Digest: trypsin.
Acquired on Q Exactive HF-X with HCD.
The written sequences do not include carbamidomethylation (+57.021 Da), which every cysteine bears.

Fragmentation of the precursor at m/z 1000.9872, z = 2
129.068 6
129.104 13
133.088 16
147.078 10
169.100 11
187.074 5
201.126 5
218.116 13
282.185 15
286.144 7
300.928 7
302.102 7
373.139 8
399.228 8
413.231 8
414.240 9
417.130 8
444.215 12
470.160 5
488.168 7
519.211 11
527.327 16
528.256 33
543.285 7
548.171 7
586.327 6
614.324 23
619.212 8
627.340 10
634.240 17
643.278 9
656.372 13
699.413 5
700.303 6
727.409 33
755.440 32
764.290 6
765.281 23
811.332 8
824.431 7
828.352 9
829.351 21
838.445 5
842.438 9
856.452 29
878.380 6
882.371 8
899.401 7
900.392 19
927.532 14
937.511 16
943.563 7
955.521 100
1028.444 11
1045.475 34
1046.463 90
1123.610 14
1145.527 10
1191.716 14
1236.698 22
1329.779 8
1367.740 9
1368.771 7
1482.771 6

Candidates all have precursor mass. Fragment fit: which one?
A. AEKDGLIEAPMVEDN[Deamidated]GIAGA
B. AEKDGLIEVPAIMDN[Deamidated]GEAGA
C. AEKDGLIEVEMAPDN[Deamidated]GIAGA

Candidate B: AEKDGLIEVPAIMDN[Deamidated]GEAGA.

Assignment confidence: 95%
What each peak is:
mz,ion
147.078,y2 +GA
218.116,y3 +A
519.211,y6 +N[Deamidated]GE
634.240,y7 +D
765.281,y8 +M
1046.463,y11 +PAI
1145.527,y12 +V
444.215,b4
614.324,b6 +GL
727.409,b7 +I
856.452,b8 +E
955.521,b9 +V
1123.610,b11 +PA
1236.698,b12 +I
1367.740,b13 +M
1482.771,b14 +D
129.068,y2-H2O
1028.444,y11-H2O
838.445,b8-H2O
937.511,b9-H2O
586.327,a6
699.413,a7
927.532,a9
169.100,internal PA
187.074,internal GE
282.185,internal PAI
286.144,internal DGL
302.102,internal N[Deamidated]GE
373.139,internal N[Deamidated]GEA
399.228,internal DGLI
414.240,internal KDGL
417.130,internal DN[Deamidated]GE
528.256,internal PAIMD